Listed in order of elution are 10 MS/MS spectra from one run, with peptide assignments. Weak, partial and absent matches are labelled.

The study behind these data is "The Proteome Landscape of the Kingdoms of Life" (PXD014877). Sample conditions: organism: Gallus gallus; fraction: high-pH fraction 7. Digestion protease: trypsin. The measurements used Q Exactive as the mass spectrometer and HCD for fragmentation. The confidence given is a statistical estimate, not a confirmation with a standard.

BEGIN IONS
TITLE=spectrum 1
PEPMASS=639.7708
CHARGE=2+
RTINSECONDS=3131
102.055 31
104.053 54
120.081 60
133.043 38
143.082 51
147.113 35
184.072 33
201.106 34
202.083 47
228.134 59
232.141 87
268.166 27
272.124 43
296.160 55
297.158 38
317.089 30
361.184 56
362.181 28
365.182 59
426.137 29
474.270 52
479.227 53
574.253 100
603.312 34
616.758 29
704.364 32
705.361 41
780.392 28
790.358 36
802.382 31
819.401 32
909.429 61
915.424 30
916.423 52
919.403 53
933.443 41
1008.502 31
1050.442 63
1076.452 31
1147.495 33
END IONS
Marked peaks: 147.113 [y1+ +K] | 790.358 [y8+] | 919.403 [y9+ +E] | 1050.442 [y10+ +M] | 1147.495 [y11+ +P] | 574.253 [y11++] | 201.106 [a2+] | 102.055 [imm. E] | 104.053 [imm. M]
First choice: MPMEDGGGEVEK
Confidence in the match: high, 90%
Theoretical neutral mass: 1277.5268 Da
Mass error: +0.2 ppm
Cleavage: one end was not made by the enzyme

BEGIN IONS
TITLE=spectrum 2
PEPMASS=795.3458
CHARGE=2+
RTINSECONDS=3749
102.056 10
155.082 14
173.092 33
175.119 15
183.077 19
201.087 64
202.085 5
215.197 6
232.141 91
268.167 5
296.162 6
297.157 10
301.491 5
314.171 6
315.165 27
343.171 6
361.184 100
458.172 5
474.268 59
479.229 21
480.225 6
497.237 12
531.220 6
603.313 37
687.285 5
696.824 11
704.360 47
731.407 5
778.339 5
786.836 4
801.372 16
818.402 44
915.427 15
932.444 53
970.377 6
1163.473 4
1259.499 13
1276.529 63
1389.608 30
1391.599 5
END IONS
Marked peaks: 175.119 [y1+ +R] | 232.141 [y2+ +G] | 361.184 [y3+ +E] | 474.268 [y4+ +I] | 603.313 [y5+ +E] | 704.360 [y6+ +T] | 818.402 [y7+ +N] | 915.427 [y8+ +N[-17.0265]] | 1276.529 [y11+ +NSC[+57.0215]] | 1389.608 [y12+ +L] | 201.087 [b2+ +EA] | 314.171 [b3+ +L] | 343.171 [y3-H2O+] | 801.372 [y7-NH3+] | 1259.499 [y11-NH3+] | 183.077 [b2-H2O+] | 296.162 [b3-H2O+] | 497.237 [b5-H2O+] | 102.056 [a1+] | 173.092 [a2+] | 786.836 [p-NH3++] | 297.157 [int LNS-H2O] | 315.165 [int LNS]
First choice: EALNSC[+57.0215]N[-17.0265]NTEIEGR
Confidence in the match: very low, 35%
Alternative assignments: EALN[-17.0265]SC[+57.0215]NNTEIEGR [very low, 30%]; EALNSC[+57.0215]NN[-17.0265]TEIEGR [very low, 10%]
Positional isomers that this scan does not fully resolve.

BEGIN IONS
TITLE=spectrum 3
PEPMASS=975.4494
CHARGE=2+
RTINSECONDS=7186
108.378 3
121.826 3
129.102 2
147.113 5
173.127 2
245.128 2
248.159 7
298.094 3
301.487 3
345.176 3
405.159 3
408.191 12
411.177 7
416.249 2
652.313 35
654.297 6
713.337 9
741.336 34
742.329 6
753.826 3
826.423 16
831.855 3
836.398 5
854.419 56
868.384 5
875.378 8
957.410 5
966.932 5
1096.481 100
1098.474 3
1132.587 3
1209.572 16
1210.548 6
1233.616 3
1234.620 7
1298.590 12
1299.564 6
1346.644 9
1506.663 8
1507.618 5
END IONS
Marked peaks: 147.113 [y1+ +K] | 248.159 [y2+ +T] | 408.191 [y3+ +C[+57.0215]] | 652.313 [y5+ +PF] | 868.384 [y7+ +SE] | 1096.481 [y9+ +PM] | 1209.572 [y10+ +I] | 1506.663 [y12+ +C[+57.0215]H] | 753.826 [y12++] | 345.176 [b4+] | 741.336 [b7+ +VC[+57.0215]H] | 854.419 [b8+ +I] | 1298.590 [b12+] | 129.102 [y1-H2O+] | 836.398 [b8-H2O+] | 173.127 [a2+] | 713.337 [a7+] | 826.423 [a8+] | 966.932 [p-NH3++] | 245.128 [int PF] | 298.094 [int C[+57.0215]H] | 405.159 [int PFC[+57.0215]]
First choice: SLSGVC[+57.0215]HIPMSEPFC[+57.0215]TK
Confidence in the match: very high, 99%
Theoretical neutral mass: 1948.8845 Da
Mass error: -0.1 ppm
Cleavage: one end was not made by the enzyme

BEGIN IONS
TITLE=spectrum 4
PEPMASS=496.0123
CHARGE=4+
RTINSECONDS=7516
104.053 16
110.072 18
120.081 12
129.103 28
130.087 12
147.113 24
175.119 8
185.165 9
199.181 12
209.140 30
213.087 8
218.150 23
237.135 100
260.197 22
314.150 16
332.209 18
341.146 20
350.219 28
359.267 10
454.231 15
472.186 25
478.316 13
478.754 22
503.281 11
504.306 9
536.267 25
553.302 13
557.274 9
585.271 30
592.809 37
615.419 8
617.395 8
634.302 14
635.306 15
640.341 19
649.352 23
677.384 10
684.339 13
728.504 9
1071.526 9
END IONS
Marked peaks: 147.113 [y1+ +K] | 218.150 [y2+ +A] | 503.281 [y5+ +GVE] | 640.341 [y6+ +H] | 478.754 [y8++ +MK[+57.0215]] | 1071.526 [y9+ +D] | 536.267 [y9++] | 592.809 [y10++ +L] | 649.352 [y11++ +I] | 472.186 [b4+] | 585.271 [b5+ +L] | 684.339 [b6+ +V] | 129.103 [y1-H2O+] | 130.087 [y1-NH3+] | 557.274 [a5+] | 213.087 [int PD] | 341.146 [int PDQ] | 454.231 [int PDQL] | 553.302 [int PDQLV] | 104.053 [imm. M] | 110.072 [imm. H]
First choice: MPDQLVILDMK[+57.0215]HGVEAK
Confidence in the match: moderate, 70%

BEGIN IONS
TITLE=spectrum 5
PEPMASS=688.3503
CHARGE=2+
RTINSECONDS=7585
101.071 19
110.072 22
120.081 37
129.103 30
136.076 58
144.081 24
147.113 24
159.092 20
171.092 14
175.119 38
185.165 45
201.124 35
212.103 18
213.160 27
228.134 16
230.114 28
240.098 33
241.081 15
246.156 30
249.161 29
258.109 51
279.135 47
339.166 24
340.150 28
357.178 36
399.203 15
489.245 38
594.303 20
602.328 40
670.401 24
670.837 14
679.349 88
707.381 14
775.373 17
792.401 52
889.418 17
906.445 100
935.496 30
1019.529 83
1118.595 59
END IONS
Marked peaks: 175.119 [y1+ +R] | 246.156 [y2+ +A] | 489.245 [y4+ +NE] | 602.328 [y5+ +L] | 792.401 [y6+ +W[+3.9949]] | 906.445 [y7+ +N] | 1019.529 [y8+ +L] | 1118.595 [y9+ +V] | 258.109 [b2+ +QE] | 357.178 [b3+ +V] | 775.373 [y6-NH3+] | 889.418 [y7-NH3+] | 240.098 [b2-H2O+] | 241.081 [b2-NH3+] | 339.166 [b3-H2O+] | 340.150 [b3-NH3+] | 101.071 [a1+] | 230.114 [a2+] | 679.349 [p-H2O++] | 185.165 [int VL-CO] | 213.160 [int VL] | 228.134 [int LN] | 159.092 [imm. W]
First choice: QEVLNW[+3.9949]LNEAR
Confidence in the match: high, 90%
Theoretical neutral mass: 1374.6892 Da
Mass error: -2.3 ppm

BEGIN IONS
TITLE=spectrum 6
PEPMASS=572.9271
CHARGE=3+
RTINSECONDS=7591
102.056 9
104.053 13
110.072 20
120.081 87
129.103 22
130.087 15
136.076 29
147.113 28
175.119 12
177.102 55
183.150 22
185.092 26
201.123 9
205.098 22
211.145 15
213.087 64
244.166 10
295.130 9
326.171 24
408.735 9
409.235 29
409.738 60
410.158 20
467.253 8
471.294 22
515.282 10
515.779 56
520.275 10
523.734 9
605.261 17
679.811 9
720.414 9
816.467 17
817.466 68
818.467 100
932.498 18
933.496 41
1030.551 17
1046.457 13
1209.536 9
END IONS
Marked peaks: 147.113 [y1+ +K] | 1046.457 [y9+] | 523.734 [y9++] | 1209.536 [y10+ +Y] | 605.261 [y10++] | 205.098 [b2+ +GF] | 129.103 [y1-H2O+] | 130.087 [y1-NH3+] | 177.102 [a2+] | 110.072 [imm. H] | 120.081 [imm. F] | 136.076 [imm. Y]
First choice: GFGFVYFQ[+0.9840]NHDAADK
Confidence in the match: low, 40%
Alternative assignments: GFGFVYFQN[+0.9840]HDAADK [very low, 35%]
Positional isomers that this scan does not fully resolve.

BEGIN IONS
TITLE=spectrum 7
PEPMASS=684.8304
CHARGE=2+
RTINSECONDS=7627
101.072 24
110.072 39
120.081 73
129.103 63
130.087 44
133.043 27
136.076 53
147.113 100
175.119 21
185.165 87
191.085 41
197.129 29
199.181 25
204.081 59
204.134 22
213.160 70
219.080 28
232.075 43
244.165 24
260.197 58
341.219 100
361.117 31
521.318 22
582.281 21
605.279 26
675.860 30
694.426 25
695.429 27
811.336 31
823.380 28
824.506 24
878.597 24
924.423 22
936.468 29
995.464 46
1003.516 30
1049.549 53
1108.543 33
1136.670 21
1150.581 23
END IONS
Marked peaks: 147.113 [y1+ +K] | 244.165 [y2+ +P] | 341.219 [y3+ +P] | 1003.516 [y8+] | 1150.581 [y9+ +F] | 219.080 [b2+ +M[+15.9949]A] | 129.103 [y1-H2O+] | 130.087 [y1-NH3+] | 191.085 [a2+] | 120.081 [imm. F]
First choice: M[+15.9949]AFTEW[+3.9949]IEPPK
Confidence in the match: high, 85%
Theoretical neutral mass: 1367.6431 Da
Mass error: +2.3 ppm

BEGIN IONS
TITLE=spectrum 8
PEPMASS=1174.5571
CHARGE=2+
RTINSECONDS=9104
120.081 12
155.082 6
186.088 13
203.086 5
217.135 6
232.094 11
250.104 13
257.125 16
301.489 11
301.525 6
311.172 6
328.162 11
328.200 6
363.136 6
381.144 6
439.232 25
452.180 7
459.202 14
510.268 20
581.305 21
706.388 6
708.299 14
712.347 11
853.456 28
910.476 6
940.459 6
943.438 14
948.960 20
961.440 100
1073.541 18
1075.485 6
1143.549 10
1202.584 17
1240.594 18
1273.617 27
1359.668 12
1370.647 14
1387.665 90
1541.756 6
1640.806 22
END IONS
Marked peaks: 250.104 [y3+ +SGS] | 381.144 [y4+ +M] | 452.180 [y5+ +A] | 708.299 [y8+ +GQA] | 961.440 [y11+ +PGV] | 1075.485 [y12+ +N] | 853.456 [b10+] | 910.476 [b11+ +G] | 1073.541 [b12+ +Y] | 1202.584 [b13+ +E] | 1273.617 [b14+ +A] | 1387.665 [b15+ +N] | 1640.806 [b18+ +PGV] | 232.094 [y3-H2O+] | 363.136 [y4-H2O+] | 943.438 [y11-H2O+] | 1370.647 [b15-NH3+] | 217.135 [a2+] | 1359.668 [a15+] | 155.082 [int PG] | 186.088 [int AN] | 203.086 [int AM] | 257.125 [int GQA] | 311.172 [int PGVG] | 328.162 [int GQAA] | 439.232 [int PGVGQ] | 510.268 [int PGVGQA] | 120.081 [imm. F]
First choice: FPPLGGGGGIGYEANPGVGQAAMSGS
Confidence in the match: high, 90%
Theoretical neutral mass: 2347.0903 Da
Mass error: +4.0 ppm
Cleavage: one end was not made by the enzyme

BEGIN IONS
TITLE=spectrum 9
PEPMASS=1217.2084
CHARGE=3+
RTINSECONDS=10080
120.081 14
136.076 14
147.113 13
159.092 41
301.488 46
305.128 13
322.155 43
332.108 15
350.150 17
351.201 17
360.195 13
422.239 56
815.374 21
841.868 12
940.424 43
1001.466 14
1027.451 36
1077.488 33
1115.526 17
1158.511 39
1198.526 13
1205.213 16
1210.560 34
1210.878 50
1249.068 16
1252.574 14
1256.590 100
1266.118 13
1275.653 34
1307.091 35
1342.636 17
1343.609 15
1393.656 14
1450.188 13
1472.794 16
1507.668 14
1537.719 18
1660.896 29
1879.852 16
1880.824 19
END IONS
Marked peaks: 147.113 [y1+ +K] | 351.201 [y3+ +GF] | 422.239 [y4+ +A] | 815.374 [y7+ +FMD] | 1001.466 [y9+ +SV] | 1115.526 [y10+ +N] | 1252.574 [y11+ +H] | 1879.852 [y16+] | 940.424 [y16++] | 1027.451 [y18++ +SS] | 1158.511 [y20++ +YV] | 1256.590 [y22++ +PV] | 1307.091 [y23++ +T] | 1342.636 [y24++ +A] | 1450.188 [y26++ +NT] | 350.150 [b2+ +WY] | 322.155 [a2+] | 1210.878 [p-H2O+++] | 120.081 [imm. F] | 136.076 [imm. Y] | 159.092 [imm. W]
First choice: WYN[+0.9840]GNNNTATPVYVSSPTWENHNSVFMDAGFK isolated at M+1
Confidence in the match: low, 50%
Alternative assignments: WYNGNN[+0.9840]NTATPVYVSSPTWENHNSVFMDAGFK isolated at M+1 [very low, 20%]; WYNGNNN[+0.9840]TATPVYVSSPTWENHNSVFMDAGFK isolated at M+1 [very low, 10%]; WYNGN[+0.9840]NNTATPVYVSSPTWENHNSVFMDAGFK isolated at M+1 [very low, 10%]

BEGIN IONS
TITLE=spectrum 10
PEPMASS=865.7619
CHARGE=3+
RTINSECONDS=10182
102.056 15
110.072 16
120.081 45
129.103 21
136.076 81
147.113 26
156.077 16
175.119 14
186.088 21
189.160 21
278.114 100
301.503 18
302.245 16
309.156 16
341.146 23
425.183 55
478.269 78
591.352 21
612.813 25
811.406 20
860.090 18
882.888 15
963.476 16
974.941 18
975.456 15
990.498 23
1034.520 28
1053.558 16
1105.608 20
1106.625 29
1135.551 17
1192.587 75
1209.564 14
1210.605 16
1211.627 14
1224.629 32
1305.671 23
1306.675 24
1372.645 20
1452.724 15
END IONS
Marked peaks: 147.113 [y1+ +K] | 990.498 [y8+] | 1224.629 [y10+ +PH] | 612.813 [y10++] | 811.406 [y21+++] | 129.103 [y1-H2O+] | 860.090 [p-NH3+++] | 102.056 [imm. E] | 110.072 [imm. H] | 120.081 [imm. F] | 136.076 [imm. Y]
First choice: YPDSHQLFVGNLPHDVDK[+57.0215]SELK
Confidence in the match: very low, 30%